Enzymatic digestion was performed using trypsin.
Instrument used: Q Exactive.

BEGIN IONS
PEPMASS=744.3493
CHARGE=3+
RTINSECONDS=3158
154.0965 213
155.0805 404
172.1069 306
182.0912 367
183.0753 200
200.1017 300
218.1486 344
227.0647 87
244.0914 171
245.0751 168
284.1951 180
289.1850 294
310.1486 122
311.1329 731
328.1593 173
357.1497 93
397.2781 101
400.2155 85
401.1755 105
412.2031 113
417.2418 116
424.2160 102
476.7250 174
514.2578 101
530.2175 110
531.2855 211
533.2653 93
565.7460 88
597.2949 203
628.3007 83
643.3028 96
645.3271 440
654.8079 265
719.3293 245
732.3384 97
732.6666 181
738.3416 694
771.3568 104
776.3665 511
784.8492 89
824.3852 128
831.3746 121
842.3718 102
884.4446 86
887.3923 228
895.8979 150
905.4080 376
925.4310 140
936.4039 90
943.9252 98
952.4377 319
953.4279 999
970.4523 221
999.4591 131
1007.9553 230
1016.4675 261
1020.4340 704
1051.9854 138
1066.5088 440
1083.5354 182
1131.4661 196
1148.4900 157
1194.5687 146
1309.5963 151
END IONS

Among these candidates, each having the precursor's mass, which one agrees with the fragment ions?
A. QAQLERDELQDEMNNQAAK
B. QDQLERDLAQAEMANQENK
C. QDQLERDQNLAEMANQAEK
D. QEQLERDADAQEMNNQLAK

A fits best. Matches among the b and y ions: 18 for A, 2 for B, 2 for C and 4 for D.

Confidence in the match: very strong, 99%
Fragment ions: [(172.1069, "a2"), (182.0912, "b2-18"), (183.0753, "b2-17"), (200.1017, "b2"), (218.1486, "y2"), (227.0647, "int(DE-18)"), (244.0914, "int(QD)"), (245.0751, "int(DE)"), (289.1850, "y3"), (310.1486, "b3-18"), (311.1329, "b3-17"), (328.1593, "b3"), (357.1497, "int(NNQ)"), (400.2155, "y4-17"), (401.1755, "int(ERD)"), (412.2031, "b7-18^2+"), (417.2418, "y4"), (424.2160, "b4-17"), (476.7250, "b8-18^2+"), (514.2578, "y5-17"), (530.2175, "int(ERDE)"), (531.2855, "y5"), (533.2653, "b9-18^2+"), (565.7460, "y10-18^2+"), (597.2949, "b10-18^2+"), (628.3007, "y6-17"), (645.3271, "y6"), (654.8079, "b11-18^2+"), (719.3293, "b12-18^2+"), (738.3416, "prec-18^3+"), (776.3665, "y7"), (784.8492, "b13-18^2+"), (824.3852, "b7-17"), (831.3746, "y14^2+"), (887.3923, "y8-18"), (895.8979, "y15^2+"), (905.4080, "y8"), (943.9252, "y16-17^2+"), (952.4377, "y16^2+"), (953.4279, "b8-17"), (970.4523, "b8"), (1007.9553, "y17-17^2+"), (1016.4675, "y17^2+"), (1020.4340, "y9"), (1051.9854, "y18^2+"), (1066.5088, "b9-17"), (1083.5354, "b9"), (1131.4661, "y10-17"), (1148.4900, "y10"), (1194.5687, "b10-17"), (1309.5963, "b11-17")]